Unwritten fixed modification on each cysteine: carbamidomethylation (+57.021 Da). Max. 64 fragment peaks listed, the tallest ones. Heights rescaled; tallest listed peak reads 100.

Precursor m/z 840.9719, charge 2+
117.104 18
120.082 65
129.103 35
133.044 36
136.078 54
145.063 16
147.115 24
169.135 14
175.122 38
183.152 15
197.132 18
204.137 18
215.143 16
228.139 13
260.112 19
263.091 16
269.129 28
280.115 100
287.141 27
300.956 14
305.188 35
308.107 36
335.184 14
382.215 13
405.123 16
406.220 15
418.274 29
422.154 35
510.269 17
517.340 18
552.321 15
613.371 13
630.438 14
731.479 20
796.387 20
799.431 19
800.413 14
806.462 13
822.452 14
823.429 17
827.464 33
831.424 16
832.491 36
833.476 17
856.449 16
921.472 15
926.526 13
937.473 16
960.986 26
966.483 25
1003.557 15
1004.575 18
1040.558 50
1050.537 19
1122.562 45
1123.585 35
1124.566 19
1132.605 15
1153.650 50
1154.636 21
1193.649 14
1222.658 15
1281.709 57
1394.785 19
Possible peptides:
#1 GGTAIQLNVFQYLTR [0.99]
Modified residues: none | Molecular formula: C76H121N21O22 | Monoisotopic mass: 1679.8995 Da | Error: +17.7 ppm | Bond coverage: 8 of 14 | Source protein: Nucleoporin NUP188 (NUP188, Q5SRE5) | Position in protein: 346-360 | Neutral mass: 1679.929 Da | Specificity: one end was not made by the enzyme
Fragment assignments:
120.08,immonium F
136.08,immonium Y
175.12,y1
269.13,b4-H2O
287.14,b4
382.22,b5-H2O
510.27,b6-H2O
552.32,y4
827.46,y6
926.53,y7
1040.56,y8
1153.65,y9
1281.71,y10
1394.79,y11

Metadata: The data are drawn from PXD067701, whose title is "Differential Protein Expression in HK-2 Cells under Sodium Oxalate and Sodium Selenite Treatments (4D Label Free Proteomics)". Taxonomy: Homo sapiens. Recorded for this sample: strain: HK-2; material: cells; treatment: sodium oxalate. The digestion used trypsin. These are HCD spectra acquired on Q Exactive.